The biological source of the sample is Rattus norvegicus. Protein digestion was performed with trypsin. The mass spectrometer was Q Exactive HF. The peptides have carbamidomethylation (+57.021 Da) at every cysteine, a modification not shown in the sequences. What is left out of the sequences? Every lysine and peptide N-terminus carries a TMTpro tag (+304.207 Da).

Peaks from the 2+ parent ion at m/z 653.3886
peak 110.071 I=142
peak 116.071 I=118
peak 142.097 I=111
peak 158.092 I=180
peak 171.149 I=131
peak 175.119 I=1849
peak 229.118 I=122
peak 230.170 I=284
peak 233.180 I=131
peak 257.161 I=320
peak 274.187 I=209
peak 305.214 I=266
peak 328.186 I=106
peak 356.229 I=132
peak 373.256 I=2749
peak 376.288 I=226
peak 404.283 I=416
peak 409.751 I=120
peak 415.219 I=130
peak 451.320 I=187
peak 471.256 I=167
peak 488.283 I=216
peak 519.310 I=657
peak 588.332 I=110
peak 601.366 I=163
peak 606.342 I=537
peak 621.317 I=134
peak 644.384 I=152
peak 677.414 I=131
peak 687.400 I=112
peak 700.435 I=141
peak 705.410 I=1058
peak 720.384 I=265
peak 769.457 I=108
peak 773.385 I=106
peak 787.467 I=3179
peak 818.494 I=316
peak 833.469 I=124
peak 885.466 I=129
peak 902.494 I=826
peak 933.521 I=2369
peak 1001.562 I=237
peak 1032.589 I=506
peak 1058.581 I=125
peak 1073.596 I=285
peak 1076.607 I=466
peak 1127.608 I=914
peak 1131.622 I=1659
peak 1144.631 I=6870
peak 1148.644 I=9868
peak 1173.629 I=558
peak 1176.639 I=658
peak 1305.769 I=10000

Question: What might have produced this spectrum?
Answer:
  VDSVLDVVR 99%

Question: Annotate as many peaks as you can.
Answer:
  158.09 y1-NH3
  175.12 y1
  257.16 y2-NH3
  274.19 y2
  305.21 cleaved tag
  328.19 internal VLD
  356.23 y3-NH3
  373.26 y3
  376.29 a1
  404.28 b1
  415.22 internal DSVL
  471.26 y4-NH3
  488.28 y4
  519.31 b2
  588.33 b3-H2O
  601.37 y5
  606.34 b3
  644.38 parent-H2O++
  677.41 a4
  687.40 b4-H2O
  700.44 y6
  705.41 b4
  769.46 y7-H2O
  787.47 y7
  818.49 b5
  885.47 y8-NH3
  902.49 y8
  933.52 b6
  1032.59 b7
  1305.77 parent

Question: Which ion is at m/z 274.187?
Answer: At m/z 274.187 the ion is y2, which denotes the last 2 residues (VR), charge 1+.

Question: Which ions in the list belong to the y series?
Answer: y1, y2, y3, y4, y5, y6, y7 and y8.

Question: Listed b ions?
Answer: b1, b2, b3, b4, b5, b6 and b7.

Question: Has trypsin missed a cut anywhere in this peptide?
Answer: Zero missed sites.